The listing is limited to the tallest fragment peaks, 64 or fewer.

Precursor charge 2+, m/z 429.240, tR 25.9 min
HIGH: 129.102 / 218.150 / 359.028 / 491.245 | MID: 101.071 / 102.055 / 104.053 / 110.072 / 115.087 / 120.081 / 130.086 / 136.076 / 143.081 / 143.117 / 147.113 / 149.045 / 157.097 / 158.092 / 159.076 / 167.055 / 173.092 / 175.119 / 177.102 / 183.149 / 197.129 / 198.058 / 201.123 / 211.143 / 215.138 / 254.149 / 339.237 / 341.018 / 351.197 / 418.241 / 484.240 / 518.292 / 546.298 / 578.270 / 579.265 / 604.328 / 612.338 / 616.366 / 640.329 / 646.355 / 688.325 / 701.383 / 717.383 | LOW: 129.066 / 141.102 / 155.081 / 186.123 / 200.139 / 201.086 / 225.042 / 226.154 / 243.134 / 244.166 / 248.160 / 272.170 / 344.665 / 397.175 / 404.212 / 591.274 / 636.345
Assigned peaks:
y1 +K 147.113
y2 +A 218.150
y4 +AD 404.212
y5 +S 491.245
y6 +I 604.328
y7 +P 701.383
y7++ 351.197
b1 +(fo)-K 157.097
b2 +P 254.149
b6 640.329
y1-NH3 130.086
y2-H2O 200.139
y2-NH3 201.123
a1 129.102
a2 226.154
a3 339.237
a6 612.338
int. PISAD 484.240
Candidate: (fo)-KPISADAK
Match confidence: 80%
Close rivals: K(fo)PISADAK (prob. 5%)
The fragments leave the site open.
Taxon: Mus musculus

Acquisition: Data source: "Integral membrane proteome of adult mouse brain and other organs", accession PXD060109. Material from Mus musculus was analysed. Sample conditions: genotype: wild type; material: lung; extract: integral membrane fraction (carbonate-extracted); time: adult. The digestion used trypsin.